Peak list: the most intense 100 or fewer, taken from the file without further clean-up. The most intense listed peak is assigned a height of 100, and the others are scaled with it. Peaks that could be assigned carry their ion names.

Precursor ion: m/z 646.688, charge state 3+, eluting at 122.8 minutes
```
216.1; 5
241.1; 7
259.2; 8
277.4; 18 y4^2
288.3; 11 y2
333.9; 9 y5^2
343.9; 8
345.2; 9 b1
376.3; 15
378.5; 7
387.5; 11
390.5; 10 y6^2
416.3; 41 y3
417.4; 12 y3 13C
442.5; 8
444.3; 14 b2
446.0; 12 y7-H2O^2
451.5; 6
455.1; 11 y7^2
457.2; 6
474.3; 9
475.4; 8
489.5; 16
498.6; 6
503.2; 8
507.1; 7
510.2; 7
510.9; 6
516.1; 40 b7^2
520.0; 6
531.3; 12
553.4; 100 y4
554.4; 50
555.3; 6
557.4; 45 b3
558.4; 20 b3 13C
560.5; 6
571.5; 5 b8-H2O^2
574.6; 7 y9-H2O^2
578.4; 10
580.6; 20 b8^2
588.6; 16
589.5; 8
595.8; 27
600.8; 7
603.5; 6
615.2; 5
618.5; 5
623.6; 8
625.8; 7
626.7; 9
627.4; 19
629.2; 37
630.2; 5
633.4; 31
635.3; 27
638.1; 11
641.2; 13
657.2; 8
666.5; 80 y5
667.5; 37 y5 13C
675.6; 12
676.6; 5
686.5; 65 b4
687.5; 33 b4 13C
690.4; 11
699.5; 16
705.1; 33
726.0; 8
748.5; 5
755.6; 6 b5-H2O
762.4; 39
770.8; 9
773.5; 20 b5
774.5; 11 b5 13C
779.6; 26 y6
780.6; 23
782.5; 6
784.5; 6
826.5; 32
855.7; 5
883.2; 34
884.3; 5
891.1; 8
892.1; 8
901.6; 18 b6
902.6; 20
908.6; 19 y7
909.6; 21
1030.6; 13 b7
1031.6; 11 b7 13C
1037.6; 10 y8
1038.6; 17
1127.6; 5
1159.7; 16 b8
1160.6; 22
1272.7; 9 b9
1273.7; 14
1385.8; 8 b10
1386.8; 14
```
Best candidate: [TMT6plex]-DVIESQEELIHQLR, 99%
Modified residues: a TMT 6/10/11-plex tag on the N-terminus; Molecular formula: C81[13C]4H141N22[15N]O28; Calculated monoisotopic mass: 1937.0421 Da; Matched intensity: 47%; Cleavages seen: 12 of 13; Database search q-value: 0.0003; Protein's organism: Homo sapiens; Residues the ladder does not order: L13-R14

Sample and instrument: In terms of species, the sample is from Homo sapiens. Experimental condition: run type: fraction series; strain: Jurkat; material: cells; health: T-cell acute lymphoblastic leukemia cell line; time: 4 hours; tmt channels: vehicle (DMSO) x3, ALV1 1 µM, ALV2 1 µM; fraction: 13. Enzyme: trypsin. MS/MS on Orbitrap Fusion Lumos, fragmentation by CID. Fragment tolerance: 0.5 m/z.